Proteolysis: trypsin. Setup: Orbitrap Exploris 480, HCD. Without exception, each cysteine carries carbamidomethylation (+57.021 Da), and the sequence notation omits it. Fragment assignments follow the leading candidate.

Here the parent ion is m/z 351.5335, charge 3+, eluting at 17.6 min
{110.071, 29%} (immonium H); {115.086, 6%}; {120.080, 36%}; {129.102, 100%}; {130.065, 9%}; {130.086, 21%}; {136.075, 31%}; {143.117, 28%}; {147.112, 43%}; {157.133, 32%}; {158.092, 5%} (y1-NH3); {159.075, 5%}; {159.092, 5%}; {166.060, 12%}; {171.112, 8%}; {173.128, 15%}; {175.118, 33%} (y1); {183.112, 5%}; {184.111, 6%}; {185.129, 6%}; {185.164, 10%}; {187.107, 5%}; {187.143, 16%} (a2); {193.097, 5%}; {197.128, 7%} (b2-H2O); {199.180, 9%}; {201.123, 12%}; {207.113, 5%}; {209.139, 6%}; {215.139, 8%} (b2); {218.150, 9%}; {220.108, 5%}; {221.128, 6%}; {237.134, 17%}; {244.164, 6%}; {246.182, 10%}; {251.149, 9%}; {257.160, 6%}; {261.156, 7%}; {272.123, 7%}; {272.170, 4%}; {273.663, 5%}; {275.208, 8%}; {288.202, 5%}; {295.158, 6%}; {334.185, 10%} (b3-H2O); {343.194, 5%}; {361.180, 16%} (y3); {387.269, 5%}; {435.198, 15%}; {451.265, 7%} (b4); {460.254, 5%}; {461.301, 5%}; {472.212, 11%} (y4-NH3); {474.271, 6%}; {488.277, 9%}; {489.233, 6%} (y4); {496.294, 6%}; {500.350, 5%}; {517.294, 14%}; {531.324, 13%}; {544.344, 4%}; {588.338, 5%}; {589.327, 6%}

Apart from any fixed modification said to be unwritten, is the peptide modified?
None.

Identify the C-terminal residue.
It is arginine (R).

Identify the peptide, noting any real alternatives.
TIHVLQGER
Confidence: high